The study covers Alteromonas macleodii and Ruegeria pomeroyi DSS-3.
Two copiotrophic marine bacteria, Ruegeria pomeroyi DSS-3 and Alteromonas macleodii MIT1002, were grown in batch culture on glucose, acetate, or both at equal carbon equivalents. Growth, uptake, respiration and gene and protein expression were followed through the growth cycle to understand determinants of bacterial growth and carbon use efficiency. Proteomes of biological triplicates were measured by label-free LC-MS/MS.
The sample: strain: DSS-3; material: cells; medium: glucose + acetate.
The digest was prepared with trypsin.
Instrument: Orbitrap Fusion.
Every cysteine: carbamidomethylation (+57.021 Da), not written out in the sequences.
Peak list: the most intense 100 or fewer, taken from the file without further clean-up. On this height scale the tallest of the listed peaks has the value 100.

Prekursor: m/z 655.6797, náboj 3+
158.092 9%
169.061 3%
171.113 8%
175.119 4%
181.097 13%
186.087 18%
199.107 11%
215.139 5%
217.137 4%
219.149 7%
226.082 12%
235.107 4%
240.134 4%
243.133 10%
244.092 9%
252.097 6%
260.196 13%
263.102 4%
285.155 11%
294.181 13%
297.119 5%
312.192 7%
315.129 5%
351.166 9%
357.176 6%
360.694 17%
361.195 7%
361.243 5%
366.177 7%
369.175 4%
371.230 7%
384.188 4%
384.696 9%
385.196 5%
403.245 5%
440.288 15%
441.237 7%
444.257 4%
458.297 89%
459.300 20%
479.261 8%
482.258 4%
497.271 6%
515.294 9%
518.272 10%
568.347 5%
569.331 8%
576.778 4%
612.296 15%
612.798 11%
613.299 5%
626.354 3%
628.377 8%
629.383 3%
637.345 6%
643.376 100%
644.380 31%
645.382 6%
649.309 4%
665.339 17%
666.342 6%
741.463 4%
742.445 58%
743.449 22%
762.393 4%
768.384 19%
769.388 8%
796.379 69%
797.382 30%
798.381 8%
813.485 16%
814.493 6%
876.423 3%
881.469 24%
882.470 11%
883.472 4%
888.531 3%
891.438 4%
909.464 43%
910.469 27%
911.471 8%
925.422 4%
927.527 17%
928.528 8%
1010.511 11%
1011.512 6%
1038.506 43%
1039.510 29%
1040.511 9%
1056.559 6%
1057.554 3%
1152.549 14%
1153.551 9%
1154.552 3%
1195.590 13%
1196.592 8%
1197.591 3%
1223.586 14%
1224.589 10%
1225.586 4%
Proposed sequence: FVRDFMLENAVGQPTIK
Match confidence: confident, 99%
Formula: C89H141N23O25S | Backbone bonds with an ion: 12 of 16 | Source protein: Ketol-acid reductoisomerase (NADP(+)) (ilvC, Q5LTP7) | Taxon: Ruegeria pomeroyi | Order not fixed by the main ion series: F1-R3, G12-Q13, I16-K17
Fragment matches: 158.092: internal NA-CO | 171.113: internal AV | 181.097: internal PT-H2O | 186.087: internal NA | 199.107: internal PT | 215.139: internal TI | 219.149: a2 | 226.082: internal EN-H2O | 235.107: internal DF-CO | 243.133: internal LE | 244.092: internal EN | 260.196: y2 | 263.102: internal DF | 285.155: internal NAV | 294.181: internal PTI-H2O | 297.119: internal ENA-H2O | 312.192: internal PTI | 315.129: internal ENA | 357.176: internal LEN | 361.243: y3 | 384.188: internal GQPT | 403.245: b3 | 440.288: y4-H2O | 458.297: y4 | 459.300: y4 iso1 | 518.272: b4 | 568.347: y5-H2O | 569.331: y5-NH3 | 576.778: b9^2 | 612.296: b10^2 | 612.798: b10^2 iso1 | 613.299: b10^2 iso2 | 626.354: y6-NH3 | 637.345: a5 | 643.376: y6 | 644.380: y6 iso1 | 645.382: y6 iso2 | 665.339: b5 | 666.342: b5 iso1 | 742.445: y7 | 743.449: y7 iso1 | 768.384: a6 | 769.388: a6 iso1 | 796.379: b6 | 797.382: b6 iso1 | 798.381: b6 iso2 | 813.485: y8 | 814.493: y8 iso1 | 881.469: a7 | 882.470: a7 iso1 | 883.472: a7 iso2 | 909.464: b7 | 910.469: b7 iso1 | 911.471: b7 iso2 | 927.527: y9 | 928.528: y9 iso1 | 1010.511: a8 | 1011.512: a8 iso1 | 1038.506: b8 | 1039.510: b8 iso1 | 1040.511: b8 iso2 | 1056.559: y10 | 1057.554: y10 iso1 | 1152.549: b9 | 1153.551: b9 iso1 | 1154.552: b9 iso2 | 1195.590: a10 | 1196.592: a10 iso1 | 1197.591: a10 iso2 | 1223.586: b10 | 1224.589: b10 iso1 | 1225.586: b10 iso2
Probable co-eluting peptide: KFDVGQSNPTFLLATPAR, charge 3, m/z 654.69; its peaks: 175.119: y1 | 444.257: y4 | 515.294: y5 | 628.377: y6 | 741.463: y7 | 876.423: b8 | 888.531: y8